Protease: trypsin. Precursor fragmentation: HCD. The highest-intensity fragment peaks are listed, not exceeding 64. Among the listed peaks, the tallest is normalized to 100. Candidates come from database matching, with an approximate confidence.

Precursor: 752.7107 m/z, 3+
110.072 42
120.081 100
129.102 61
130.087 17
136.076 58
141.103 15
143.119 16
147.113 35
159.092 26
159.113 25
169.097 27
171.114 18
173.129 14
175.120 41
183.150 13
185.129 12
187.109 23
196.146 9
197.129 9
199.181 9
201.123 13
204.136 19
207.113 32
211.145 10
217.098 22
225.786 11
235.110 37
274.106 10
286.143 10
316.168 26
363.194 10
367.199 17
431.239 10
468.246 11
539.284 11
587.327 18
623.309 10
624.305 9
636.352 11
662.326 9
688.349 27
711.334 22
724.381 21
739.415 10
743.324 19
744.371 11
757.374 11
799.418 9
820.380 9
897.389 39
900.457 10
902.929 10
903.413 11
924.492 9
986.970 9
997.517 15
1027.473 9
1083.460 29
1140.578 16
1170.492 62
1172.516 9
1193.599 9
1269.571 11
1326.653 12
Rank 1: LGIPAYEWWSESLHGVGAAGR (confident, 99%)
Mods: none
Calculated monoisotopic mass: 2255.1124 Da
Precursor mass error: -0.9 ppm
Intensity explained: 24%
Bonds covered: 10 of 20
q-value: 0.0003
Peak identities: {"immonium H": 110.072, "immonium Y": 136.076, "a2": 143.119, "immonium W": 159.092, "b2": 171.114, "y1": 175.120, "y5": 431.239, "y7": 587.327, "y8": 724.381, "y16++": 902.929, "y10": 924.492, "y18++": 986.970, "y12": 1140.578, "y13": 1326.653}
Apparently also in the isolation window: FSVSGEGEGDATYGK (2+), giving y1 147.113, y2 204.136, b2 235.110, y3 367.199, y4 468.246, y5 539.284, y7 711.334, y11 1083.460, y12 1170.492